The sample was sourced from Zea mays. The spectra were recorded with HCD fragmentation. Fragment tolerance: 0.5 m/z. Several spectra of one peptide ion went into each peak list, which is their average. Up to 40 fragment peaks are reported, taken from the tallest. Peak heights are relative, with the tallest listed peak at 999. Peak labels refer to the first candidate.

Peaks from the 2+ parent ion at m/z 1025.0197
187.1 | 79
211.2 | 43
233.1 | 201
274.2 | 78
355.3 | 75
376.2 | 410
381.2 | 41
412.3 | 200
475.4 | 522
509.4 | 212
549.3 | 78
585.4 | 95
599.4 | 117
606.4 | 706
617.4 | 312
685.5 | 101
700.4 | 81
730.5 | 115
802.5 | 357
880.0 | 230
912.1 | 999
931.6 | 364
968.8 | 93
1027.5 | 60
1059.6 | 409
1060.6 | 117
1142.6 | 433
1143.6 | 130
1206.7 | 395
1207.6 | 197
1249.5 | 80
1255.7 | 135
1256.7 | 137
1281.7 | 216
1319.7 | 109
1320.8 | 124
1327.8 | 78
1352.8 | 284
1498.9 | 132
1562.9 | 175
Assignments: y2 = 274.2, y4 = 475.4, b6 = 730.5, y7 = 802.5, y15(2+) = 912.1, y8 = 931.6, y16(2+) = 968.8, y9 = 1059.6, y9 iso1 = 1060.6, y10 = 1206.7, y10 iso1 = 1207.6, y11 = 1319.7, y13 = 1562.9
Rank 1: ILPYDQLM[+15.9949]QELDVSNVR
Probability correct: 99%
Theoretical neutral mass: 2048.0248 Da
Share of listed intensity explained: 45%
Bond coverage: 10 of 16
Stretches of unproven order: P3-Y4, D5-Q6, L11-V13, S14-N15, V16-R17